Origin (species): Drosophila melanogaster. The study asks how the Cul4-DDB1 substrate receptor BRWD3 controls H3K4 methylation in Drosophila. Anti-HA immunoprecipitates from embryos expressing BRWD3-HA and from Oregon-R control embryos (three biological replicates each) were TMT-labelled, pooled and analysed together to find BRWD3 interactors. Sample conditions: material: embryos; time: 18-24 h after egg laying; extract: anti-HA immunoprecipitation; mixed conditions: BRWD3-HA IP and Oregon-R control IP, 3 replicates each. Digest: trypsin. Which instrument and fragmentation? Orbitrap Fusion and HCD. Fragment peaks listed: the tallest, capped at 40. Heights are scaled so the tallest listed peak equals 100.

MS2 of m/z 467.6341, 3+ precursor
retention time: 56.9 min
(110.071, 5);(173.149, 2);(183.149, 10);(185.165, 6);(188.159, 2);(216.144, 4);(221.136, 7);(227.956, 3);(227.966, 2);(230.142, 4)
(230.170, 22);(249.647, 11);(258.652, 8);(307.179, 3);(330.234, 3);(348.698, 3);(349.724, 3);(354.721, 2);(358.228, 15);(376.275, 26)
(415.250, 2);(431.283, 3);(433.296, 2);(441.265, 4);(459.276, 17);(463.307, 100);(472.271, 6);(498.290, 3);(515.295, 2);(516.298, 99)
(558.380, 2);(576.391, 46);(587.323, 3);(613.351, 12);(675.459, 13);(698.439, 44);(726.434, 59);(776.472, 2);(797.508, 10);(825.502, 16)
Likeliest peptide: [TMT6plex]-QTGPIVISK[TMT6plex]
P(correct): 99%
Calculated mass: 1399.8804 Da
Error: +0.0 ppm
Intensity explained: 85%
Bonds covered: 8 of 8
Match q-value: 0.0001
Protein match: Small ribosomal subunit protein eS19A (RpS19a, P39018)
Position in protein: 148-156
Species: Drosophila melanogaster
Neutral mass: 1399.880 Da
Residues whose order the peaks leave open: none
Interpreted peaks: 463.307 y2, 516.298 b3, 726.434 b5, 576.391 y3, 698.439 a5, 376.275 y1, 230.170 intact tag, 459.276 b2, 825.502 b6, 358.228 b1, 675.459 y4, 613.351 b4, 797.508 a6, 441.265 b2-H2O, 498.290 b3-H2O, 330.234 a1, 431.283 a2, 558.380 y3-H2O